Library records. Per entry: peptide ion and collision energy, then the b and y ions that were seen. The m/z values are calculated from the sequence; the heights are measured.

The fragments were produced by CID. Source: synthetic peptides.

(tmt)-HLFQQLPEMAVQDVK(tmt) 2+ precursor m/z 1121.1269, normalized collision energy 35
1875.025 : 7 y14; 1865.978 : 6 b14; 1766.910 : 24 b13; 1761.941 : 13 y13; 1651.883 : 5 b12;
1614.872 : 8 y12; 1523.824 : 8 b11; 1486.814 : 9 y11; 1424.756 : 8 b10; 1358.755 : 22 y10;
1353.719 : 8 b9; 1245.671 : 100 y9; 1222.678 : 8 b8; 1148.618 : 3 y8; 1093.636 : 4 b7;
1019.576 : 13 y7; 996.583 : 77 b6; 933.493 : 3 b14^2; 888.535 : 14 y6; 883.499 : 50 b5;
817.498 : 11 y5; 755.440 : 20 b4; 718.430 : 13 y4; 712.882 : 1 b10^2; 677.363 : 2 b9^2;
627.382 : 15 b3; 611.843 : 2 b8^2; 590.371 : 6 y3; 480.313 : 17 b2; 475.344 : 35 y2;
376.276 : 12 y1; 367.229 : 11 b1

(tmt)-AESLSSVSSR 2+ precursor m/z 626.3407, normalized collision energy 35
1077.562 : 27 b9; 990.531 : 35 b8; 951.474 : 61 y9; 903.498 : 43 b7; 822.432 : 100 y8;
804.430 : 69 b6; 735.400 : 27 y7; 717.398 : 46 b5; 630.366 : 32 b4; 535.283 : 15 y5;
517.282 : 58 b3; 448.251 : 12 y4; 430.250 : 81 b2; 349.183 : 10 y3; 301.207 : 39 b1;
262.151 : 6 y2; 175.119 : 1 y1

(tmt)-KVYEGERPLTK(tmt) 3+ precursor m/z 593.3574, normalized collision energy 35
1029.625 : 4 y7; 935.504 : 22 b6; 843.561 : 1 y5; 806.461 : 3 b5; 749.440 : 41 b4;
710.904 : 13 y10^2; 701.898 : 9 b10^2; 687.460 : 51 y4; 661.369 : 9 y9^2; 620.397 : 10 b3;
579.838 : 28 y8^2; 546.306 : 59 b7^2; 515.316 : 100 y7^2; 477.323 : 17 y2; 468.255 : 6 b6^2;
457.334 : 11 b2; 422.284 : 24 y5^2; 403.734 : 1 b5^2; 376.276 : 43 y1; 375.223 : 7 b4^2;
358.265 : 1 b1; 344.234 : 5 y4^2; 295.707 : 1 y3^2; 239.165 : 1 y2^2; 229.170 : 1 b2^2

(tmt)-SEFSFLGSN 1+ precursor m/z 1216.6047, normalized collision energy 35
1084.551 : 23 b8; 997.519 : 37 b7; 940.498 : 97 b6; 900.410 : 10 y8; 827.414 : 100 b5;
680.345 : 53 b4; 593.313 : 37 b3; 446.245 : 43 b2

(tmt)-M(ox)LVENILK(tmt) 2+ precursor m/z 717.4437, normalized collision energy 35
1058.612 : 72 b7; 1057.682 : 56 y7; 945.528 : 65 b6; 944.598 : 37 y6; 845.529 : 79 y5;
832.444 : 14 b5; 602.444 : 24 y3; 589.358 : 61 b3; 529.345 : 5 y7^2; 490.290 : 59 b2;
489.360 : 97 y2; 472.803 : 5 y6^2; 377.206 : 43 b1; 376.276 : 100 y1; 358.747 : 4 y4^2

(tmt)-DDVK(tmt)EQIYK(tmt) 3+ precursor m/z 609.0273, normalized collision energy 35
1045.593 : 1 b5; 909.524 : 6 y5; 780.482 : 15 y4; 740.942 : 31 y8^2; 725.403 : 19 b8^2;
683.429 : 100 y7^2; 652.423 : 15 y3; 643.871 : 32 b7^2; 633.895 : 15 y6^2; 587.329 : 50 b6^2;
559.292 : 6 b3; 539.339 : 34 y2; 523.300 : 43 b5^2; 460.224 : 51 b2; 458.779 : 9 b4^2;
376.276 : 15 y1; 345.197 : 12 b1